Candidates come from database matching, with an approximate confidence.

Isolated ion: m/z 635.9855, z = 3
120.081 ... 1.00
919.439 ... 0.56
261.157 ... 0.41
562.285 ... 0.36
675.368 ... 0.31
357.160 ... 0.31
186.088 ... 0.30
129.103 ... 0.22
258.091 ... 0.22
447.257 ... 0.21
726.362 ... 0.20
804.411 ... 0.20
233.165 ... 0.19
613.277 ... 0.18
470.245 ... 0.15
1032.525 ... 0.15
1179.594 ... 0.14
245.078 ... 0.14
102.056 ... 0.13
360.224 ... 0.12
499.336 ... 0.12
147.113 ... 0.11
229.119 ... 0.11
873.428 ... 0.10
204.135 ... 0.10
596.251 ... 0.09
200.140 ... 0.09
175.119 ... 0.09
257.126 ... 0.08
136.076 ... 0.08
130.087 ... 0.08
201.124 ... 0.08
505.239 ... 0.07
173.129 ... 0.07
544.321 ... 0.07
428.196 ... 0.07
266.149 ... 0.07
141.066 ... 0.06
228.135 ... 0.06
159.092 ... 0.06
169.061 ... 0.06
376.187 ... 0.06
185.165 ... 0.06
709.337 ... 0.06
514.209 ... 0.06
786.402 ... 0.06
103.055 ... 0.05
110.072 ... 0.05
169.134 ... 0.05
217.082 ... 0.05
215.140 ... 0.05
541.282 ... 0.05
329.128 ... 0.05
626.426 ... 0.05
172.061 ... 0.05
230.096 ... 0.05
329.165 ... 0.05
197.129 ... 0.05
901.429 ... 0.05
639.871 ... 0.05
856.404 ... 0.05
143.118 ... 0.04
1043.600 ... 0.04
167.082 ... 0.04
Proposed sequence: ANAPC[Carbamidomethyl]VIFIDELDSVGGK selected as M+1, 90%
Modifications: carbamidomethylation on C5
Share of listed intensity explained: 79%
Protein's organism: Homo sapiens
Neutral mass: 1904.935 Da (M+1 peak)
Annotation:
102.056: immonium E
120.081: immonium F
129.103: y(1)-H2O+
130.087: y(1)-NH3+
147.113: y(1)+
169.061: b(2)-NH3+
186.088: b(2)+
201.124: ID-CO internal
204.135: y(2)+
217.082: DE-CO internal
229.119: ID internal
230.096: PC[Carbamidomethyl]-CO internal
245.078: DE internal
257.126: b(3)+
258.091: PC[Carbamidomethyl] internal
261.157: y(3)+
329.128: APC[Carbamidomethyl] internal
357.160: PC[Carbamidomethyl]V internal
360.224: y(4)+
376.187: FID internal
428.196: APC[Carbamidomethyl]V internal
447.257: y(5)+
470.245: PC[Carbamidomethyl]VI internal
514.209: b(5)+
562.285: y(6)+
596.251: b(6)-NH3+
613.277: b(6)+
675.368: y(7)+
709.337: b(7)-NH3+
726.362: b(7)+
786.402: y(8)-H2O+
804.411: y(8)+
856.404: b(8)-NH3+
873.428: b(8)+
901.429: y(9)-H2O+
919.439: y(9)+
1032.525: y(10)+
1179.594: y(11)+

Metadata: Organism: Homo sapiens. Recorded for this sample: material: kidney tissue; method: LC-MS/MS, Q Exactive HF. Digestion protease: trypsin. MS2 fragmentation method: HCD.